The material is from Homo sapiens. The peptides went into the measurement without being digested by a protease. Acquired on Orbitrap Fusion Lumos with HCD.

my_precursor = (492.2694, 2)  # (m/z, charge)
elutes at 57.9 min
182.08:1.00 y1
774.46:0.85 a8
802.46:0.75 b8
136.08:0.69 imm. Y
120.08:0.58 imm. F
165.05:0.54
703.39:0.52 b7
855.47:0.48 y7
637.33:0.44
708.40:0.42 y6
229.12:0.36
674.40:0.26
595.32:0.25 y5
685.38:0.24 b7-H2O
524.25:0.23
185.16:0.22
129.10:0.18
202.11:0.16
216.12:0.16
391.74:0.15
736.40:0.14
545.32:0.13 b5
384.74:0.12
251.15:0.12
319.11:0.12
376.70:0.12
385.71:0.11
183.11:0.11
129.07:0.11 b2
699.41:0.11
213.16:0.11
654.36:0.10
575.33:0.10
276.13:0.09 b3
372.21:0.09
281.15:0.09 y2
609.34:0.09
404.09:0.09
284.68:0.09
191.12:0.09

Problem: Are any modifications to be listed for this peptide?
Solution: None.

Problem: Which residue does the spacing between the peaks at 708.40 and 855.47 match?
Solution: The gap comes to 147.07. The residue that fits is phenylalanine (F), residue mass 147.07.

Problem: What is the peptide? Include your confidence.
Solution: GAFLRASVY (high)

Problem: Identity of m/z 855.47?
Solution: You are looking at y7 at m/z 855.47, which corresponds to the last 7 residues (FLRASVY), charge 1+.